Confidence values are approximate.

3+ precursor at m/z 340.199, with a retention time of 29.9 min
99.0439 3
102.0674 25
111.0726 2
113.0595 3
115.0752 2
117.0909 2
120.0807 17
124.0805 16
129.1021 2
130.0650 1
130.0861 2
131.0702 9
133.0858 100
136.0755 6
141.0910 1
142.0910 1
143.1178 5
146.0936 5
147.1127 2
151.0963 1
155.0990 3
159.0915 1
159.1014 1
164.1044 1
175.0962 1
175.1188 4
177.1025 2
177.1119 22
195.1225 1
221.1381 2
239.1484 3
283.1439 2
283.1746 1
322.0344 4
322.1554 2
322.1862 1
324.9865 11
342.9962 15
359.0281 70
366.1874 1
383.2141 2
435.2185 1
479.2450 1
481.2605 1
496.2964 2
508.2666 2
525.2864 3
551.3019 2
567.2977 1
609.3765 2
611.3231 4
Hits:
1. VYFLIHAR, 90%
PTMs: none
Formula: C50H75N13O10
Explained intensity: 9%
Cleavages seen: 4 of 7
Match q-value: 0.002
Source protein: DNA repair endonuclease XPF (mei-9, Q24087)
Protein positions: 615-622
Taxon: Drosophila melanogaster
Order not shown by the fragments: V1-F3, H6-A7
Fragment matches:
120.08 imm F
136.08 imm Y
175.12 y1
366.19 y3-NH3
383.21 y3
496.30 y4
609.38 y5

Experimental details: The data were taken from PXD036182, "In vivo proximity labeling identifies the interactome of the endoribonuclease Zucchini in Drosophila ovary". Biological source: Drosophila melanogaster. Recorded for this sample: material: ovary; extract: streptavidin-enriched biotinylated peptides. The proteins were cleaved with trypsin. Which instrument and fragmentation? Orbitrap Eclipse and HCD.